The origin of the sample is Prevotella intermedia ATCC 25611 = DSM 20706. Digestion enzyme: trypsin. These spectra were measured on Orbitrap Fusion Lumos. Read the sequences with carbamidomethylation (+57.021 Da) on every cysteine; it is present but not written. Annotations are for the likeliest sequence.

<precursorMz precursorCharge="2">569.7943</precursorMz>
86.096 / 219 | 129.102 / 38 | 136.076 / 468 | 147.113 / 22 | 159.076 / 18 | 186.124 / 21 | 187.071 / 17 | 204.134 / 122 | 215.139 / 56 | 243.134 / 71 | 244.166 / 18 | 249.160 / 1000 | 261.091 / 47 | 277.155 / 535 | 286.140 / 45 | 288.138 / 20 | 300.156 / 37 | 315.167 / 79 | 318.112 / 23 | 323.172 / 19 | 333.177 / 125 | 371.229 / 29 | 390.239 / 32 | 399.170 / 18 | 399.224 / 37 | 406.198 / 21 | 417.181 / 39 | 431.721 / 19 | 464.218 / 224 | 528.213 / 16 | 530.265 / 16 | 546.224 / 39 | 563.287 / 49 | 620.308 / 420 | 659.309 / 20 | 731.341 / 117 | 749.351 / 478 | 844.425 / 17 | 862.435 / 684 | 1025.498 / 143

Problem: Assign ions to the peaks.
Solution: 147.113 y_1 +K, 204.134 y_2 +G, 333.177 y_3 +E, 464.218 y_4 +M, 563.287 y_5 +V, 620.308 y_6 +G, 749.351 y_7 +E, 862.435 y_8 +I, 431.721 y_8++, 1025.498 y_9 +Y, 277.155 b_2 +LY, 390.239 b_3 +I, 129.102 y_1-H2O, 186.124 y_2-H2O, 315.167 y_3-H2O, 731.341 y_7-H2O, 844.425 y_8-H2O, 249.160 a_2, 159.076 internal-EG-CO, 187.071 internal-EG, 215.139 internal-IE-CO, 243.134 internal-IE, 261.091 internal-ME, 286.140 internal-EGV, 288.138 internal-GVM, 300.156 internal-IEG, 318.112 internal-MEG, 399.224 internal-IEGV, 406.198 internal-YIE, 417.181 internal-EGVM, 86.096 imm(L/I), 136.076 imm(Y)

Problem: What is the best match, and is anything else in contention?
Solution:
- LYIEGVMEGK	0.99

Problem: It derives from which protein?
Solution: DUF1573 domain-containing protein (CLI71_09270, A0A0H5B614), residues 119 to 128; the same sequence is also encoded elsewhere (other genes: 1).

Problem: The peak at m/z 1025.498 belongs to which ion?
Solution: The ion at m/z 1025.498 is y_9, corresponding to the last 9 residues (YIEGVMEGK), charge 1+.

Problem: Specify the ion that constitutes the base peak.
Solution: The signal at m/z 249.160 is annotated a_2: the first 2 residues (LY), charge 1+, minus CO.